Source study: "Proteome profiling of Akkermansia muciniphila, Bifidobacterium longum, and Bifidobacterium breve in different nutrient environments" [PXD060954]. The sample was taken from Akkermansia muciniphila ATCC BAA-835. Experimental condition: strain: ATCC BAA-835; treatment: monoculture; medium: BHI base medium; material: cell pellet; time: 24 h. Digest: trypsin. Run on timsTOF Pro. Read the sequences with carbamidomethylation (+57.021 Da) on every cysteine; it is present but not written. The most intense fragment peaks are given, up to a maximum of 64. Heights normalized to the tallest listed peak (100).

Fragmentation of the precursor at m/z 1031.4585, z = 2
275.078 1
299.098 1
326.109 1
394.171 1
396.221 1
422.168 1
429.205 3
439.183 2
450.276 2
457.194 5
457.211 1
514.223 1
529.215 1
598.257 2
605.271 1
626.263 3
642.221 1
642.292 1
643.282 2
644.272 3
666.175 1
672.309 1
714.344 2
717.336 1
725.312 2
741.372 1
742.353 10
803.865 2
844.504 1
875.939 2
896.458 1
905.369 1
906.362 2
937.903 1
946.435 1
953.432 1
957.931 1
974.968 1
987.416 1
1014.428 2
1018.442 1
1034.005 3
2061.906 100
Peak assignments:
905.37  y7+
1018.44  y8+ +I
457.21  b5+
643.28  b6+ +W
742.35  b7+ +V
987.42  b10+ +GGM
326.11  b4-H2O+
626.26  b6-NH3+
725.31  b7-NH3+
429.21  a5+
2061.91  precursor+
Match: GN[Deamidated]GNIWVGGMGIWDDQDAR, 65% or GNGN[Deamidated]IWVGGMGIWDDQDAR, 15%
Positional isomers that this scan does not fully resolve.